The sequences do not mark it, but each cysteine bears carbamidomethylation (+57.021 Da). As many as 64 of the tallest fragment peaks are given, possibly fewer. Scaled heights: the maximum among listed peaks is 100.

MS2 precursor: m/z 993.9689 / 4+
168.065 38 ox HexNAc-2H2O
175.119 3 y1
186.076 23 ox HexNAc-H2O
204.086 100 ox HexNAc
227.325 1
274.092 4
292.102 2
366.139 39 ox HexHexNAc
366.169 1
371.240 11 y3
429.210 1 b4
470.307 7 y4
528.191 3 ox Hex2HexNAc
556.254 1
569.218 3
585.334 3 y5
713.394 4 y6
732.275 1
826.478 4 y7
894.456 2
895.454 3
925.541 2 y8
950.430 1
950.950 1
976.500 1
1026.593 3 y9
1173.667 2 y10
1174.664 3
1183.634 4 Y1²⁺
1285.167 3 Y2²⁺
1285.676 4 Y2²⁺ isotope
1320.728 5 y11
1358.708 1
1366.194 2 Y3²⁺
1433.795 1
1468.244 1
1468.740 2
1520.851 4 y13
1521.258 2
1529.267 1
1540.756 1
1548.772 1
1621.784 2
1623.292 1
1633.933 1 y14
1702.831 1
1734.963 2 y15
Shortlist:
* VSNQTLSLFFTVLQDVPVR, glycosylated (about 1810 Da of glycan, composition uncertain) (0.90)
Observed mass: 3971.846 Da

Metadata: Experimental condition: material: plasma. The peptides result from digestion with trypsin. Ion dissociation was performed by HCD.